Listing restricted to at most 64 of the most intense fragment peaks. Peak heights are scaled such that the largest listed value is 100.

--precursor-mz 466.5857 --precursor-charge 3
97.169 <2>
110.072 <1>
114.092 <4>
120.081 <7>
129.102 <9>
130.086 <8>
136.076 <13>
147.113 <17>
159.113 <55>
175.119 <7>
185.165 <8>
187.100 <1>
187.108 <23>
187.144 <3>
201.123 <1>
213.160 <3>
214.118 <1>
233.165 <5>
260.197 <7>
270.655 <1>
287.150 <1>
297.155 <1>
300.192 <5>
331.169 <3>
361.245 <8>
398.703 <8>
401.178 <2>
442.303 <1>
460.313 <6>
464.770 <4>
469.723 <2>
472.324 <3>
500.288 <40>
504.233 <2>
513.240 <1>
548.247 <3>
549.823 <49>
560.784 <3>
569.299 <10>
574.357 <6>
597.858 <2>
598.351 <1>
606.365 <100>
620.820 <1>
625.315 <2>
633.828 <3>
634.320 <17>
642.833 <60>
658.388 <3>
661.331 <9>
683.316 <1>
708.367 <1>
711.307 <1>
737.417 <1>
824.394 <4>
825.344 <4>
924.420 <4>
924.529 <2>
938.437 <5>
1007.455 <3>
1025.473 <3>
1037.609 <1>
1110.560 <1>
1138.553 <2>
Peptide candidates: {"IFREDYNVTIK": "99%"}
Chemical formula: C64H100N16O19
Calculated monoisotopic mass: 1396.7351 Da
Mass error: +0.1 ppm
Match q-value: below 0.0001
Observed mass: 1396.735 Da
What each peak is:
mz,ion
147.113,y1
260.197,y2
361.245,y3
460.313,y4
574.357,y5
737.417,y6
569.299,y9++
642.833,y10++
661.331,b5
331.169,b5++
824.394,b6
938.437,b7
469.723,b7++
1138.553,b9
129.102,y1-H2O
130.086,y1-NH3
442.303,y4-H2O
633.828,y10-H2O++
634.320,y10-NH3++
233.165,a2
1110.560,a9
401.178,internal RED
548.247,internal FRED
120.081,immonium F
136.076,immonium Y

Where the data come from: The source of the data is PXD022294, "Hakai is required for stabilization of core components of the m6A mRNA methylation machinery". The biological material was derived from Drosophila melanogaster. Recorded for this sample: strain: S2R+; material: cells; genotype: control knockdown (lacZ dsRNA). Proteins were proteolysed with trypsin. Mass spectrometer Q Exactive Plus, fragmentation HCD.